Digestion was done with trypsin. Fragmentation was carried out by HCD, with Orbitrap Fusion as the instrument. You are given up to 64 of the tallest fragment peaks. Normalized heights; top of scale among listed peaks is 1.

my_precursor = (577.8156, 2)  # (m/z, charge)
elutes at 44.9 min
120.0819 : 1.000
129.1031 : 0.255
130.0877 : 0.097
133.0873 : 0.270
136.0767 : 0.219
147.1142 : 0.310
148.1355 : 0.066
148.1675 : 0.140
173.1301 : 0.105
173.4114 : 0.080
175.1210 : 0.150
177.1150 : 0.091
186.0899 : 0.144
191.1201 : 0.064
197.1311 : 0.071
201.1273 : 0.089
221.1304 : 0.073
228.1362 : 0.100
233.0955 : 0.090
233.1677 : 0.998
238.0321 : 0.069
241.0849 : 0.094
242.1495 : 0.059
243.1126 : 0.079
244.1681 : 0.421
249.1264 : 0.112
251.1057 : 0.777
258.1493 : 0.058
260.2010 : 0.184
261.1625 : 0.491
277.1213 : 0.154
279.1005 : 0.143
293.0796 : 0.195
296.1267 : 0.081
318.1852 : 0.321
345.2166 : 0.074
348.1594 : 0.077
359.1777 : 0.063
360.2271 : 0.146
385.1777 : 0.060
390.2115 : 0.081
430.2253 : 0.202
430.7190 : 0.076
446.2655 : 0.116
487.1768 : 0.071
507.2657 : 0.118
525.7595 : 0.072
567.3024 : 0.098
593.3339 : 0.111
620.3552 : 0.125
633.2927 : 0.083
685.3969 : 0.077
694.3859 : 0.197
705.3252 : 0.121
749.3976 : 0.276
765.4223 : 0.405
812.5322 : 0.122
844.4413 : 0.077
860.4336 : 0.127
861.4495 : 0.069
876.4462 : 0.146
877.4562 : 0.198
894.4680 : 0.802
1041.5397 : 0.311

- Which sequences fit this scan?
  IFEATFTTPK (high, 99%)

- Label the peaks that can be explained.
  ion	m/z
imm(F)	120.0819
y1-H2O	129.1031
y1-NH3	130.0877
y1	147.1142
internal-TF-CO	221.1304
a2	233.1677
y2	244.1681
internal-TF	249.1264
b2	261.1625
internal-FE	277.1213
y3	345.2166
internal-FEA	348.1594
y4	446.2655
y5	593.3339
y6	694.3859
y7	765.4223
y8	894.4680
y9	1041.5397